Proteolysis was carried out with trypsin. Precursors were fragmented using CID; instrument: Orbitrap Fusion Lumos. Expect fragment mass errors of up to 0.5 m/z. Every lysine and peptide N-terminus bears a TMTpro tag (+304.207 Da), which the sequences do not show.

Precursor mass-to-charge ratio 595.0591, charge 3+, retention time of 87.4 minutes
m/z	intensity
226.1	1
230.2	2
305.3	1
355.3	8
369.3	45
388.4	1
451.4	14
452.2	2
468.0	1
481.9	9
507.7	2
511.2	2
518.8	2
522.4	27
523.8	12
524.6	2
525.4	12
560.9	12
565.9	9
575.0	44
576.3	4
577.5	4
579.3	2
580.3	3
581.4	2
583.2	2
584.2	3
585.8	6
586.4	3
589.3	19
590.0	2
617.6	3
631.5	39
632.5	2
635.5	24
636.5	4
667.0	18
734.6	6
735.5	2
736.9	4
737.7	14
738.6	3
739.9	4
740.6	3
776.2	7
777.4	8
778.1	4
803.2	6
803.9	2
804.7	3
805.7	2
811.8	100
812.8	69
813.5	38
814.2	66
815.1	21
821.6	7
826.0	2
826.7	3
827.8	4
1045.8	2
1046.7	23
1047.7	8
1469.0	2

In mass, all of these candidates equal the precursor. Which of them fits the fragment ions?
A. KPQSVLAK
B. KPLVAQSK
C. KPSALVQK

Selected: A, KPQSVLAK. Matched b and y ion counts: 15 for A, 7 for B and 8 for C.

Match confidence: confident, 99%
Ions assigned: b1++ 369.3, b5++ 575.0, b6++ 631.5, y2 522.4, y3 635.5, y7 1046.7, precursor-H2O+++ 589.3, b7++ 667.0, b1 737.7, y1 451.4, b4++ 525.4, y7++ 523.8, b3++ 481.9, b5-H2O++ 565.9, y7 isotope 1047.7, y5 821.6, y4 734.6, y3 isotope 636.5, y3-H2O 617.6, b1 isotope 738.6, y1 isotope 452.2, y4 isotope 735.5